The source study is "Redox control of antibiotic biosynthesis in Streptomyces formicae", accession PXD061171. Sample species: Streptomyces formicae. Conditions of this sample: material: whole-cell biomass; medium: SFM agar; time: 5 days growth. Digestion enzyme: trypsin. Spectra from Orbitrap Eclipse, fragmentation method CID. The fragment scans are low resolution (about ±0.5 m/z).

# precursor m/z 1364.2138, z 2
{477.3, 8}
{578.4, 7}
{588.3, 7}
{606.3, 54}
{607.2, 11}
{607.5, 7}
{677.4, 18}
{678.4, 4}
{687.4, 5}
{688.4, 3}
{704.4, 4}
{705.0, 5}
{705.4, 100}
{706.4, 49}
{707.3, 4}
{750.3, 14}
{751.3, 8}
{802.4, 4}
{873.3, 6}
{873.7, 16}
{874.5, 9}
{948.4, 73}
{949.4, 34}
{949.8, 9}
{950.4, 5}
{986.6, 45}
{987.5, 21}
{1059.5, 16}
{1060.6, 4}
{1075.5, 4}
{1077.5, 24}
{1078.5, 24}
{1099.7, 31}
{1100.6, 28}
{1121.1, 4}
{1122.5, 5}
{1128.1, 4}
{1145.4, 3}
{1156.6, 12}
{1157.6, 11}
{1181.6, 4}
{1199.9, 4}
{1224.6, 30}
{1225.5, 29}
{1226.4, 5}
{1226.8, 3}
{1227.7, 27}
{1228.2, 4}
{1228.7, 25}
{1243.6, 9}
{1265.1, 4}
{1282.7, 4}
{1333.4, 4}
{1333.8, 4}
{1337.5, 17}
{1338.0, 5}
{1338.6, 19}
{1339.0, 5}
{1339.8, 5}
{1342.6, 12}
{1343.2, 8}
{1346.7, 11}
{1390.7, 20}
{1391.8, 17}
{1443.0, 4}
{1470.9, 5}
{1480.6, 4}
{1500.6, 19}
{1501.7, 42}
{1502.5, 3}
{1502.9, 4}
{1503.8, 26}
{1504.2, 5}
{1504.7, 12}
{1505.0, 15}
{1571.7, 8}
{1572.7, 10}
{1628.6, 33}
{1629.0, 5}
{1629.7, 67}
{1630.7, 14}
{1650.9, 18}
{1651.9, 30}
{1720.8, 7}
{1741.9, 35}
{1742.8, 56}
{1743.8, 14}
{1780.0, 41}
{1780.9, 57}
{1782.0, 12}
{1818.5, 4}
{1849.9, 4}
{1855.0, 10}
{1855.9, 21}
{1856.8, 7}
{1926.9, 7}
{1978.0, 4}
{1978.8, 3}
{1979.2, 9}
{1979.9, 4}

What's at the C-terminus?
The residue is arginine (R).

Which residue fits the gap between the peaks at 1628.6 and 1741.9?
The gap is 113.3, which matches leucine or isoleucine (L/I), residue mass 113.1.

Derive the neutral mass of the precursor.
2726.413 Da, i.e. (m/z − 1.00728) × 2.

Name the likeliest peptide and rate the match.
[TMTpro]-ATEVPAILGAYLFEPTPYADER (firm, 99%)

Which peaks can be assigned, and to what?
750.3 (y(6)+) | 948.4 (y(8)+) | 1077.5 (y(9)+) | 1224.6 (y(10)+) | 1337.5 (y(11)+) | 1500.6 (y(12)+) | 1571.7 (y(13)+) | 1628.6 (y(14)+) | 1741.9 (y(15)+) | 1855.0 (y(16)+) | 477.3 (b(2)+) | 606.3 (b(3)+) | 705.4 (b(4)+) | 802.4 (b(5)+) | 873.7 (b(6)+) | 986.6 (b(7)+) | 1099.7 (b(8)+) | 1156.6 (b(9)+) | 1227.7 (b(10)+) | 1390.7 (b(11)+) | 1503.8 (b(12)+) | 1650.9 (b(13)+) | 1780.0 (b(14)+) | 1978.0 (b(16)+) | 1059.5 (y(9)-H2O+) | 588.3 (b(3)-H2O+) | 687.4 (b(4)-H2O+) | 578.4 (a(3)+) | 677.4 (a(4)+) | 607.2 (b(3)+ M+1) | 706.4 (b(4)+ M+1) | 751.3 (y(6)+ M+1) | 874.5 (b(6)+ M+1) | 949.4 (y(8)+ M+1) | 987.5 (b(7)+ M+1) | 1060.6 (y(9)-H2O+ M+1) | 1157.6 (b(9)+ M+1) | 1225.5 (y(10)+ M+1) | 1391.8 (b(11)+ M+1)

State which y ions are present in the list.
y6, y8, y9, y10, y11, y12, y13, y14, y15 and y16.

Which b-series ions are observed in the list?
b2, b3, b4, b5, b6, b7, b8, b9, b10, b11, b12, b13, b14 and b16.

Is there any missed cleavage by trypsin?
There are none.

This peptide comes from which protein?
dTDP-4-dehydrorhamnose 3,5-epimerase (KY5_0148c, A0A291Q0Z2), residues 3 to 24.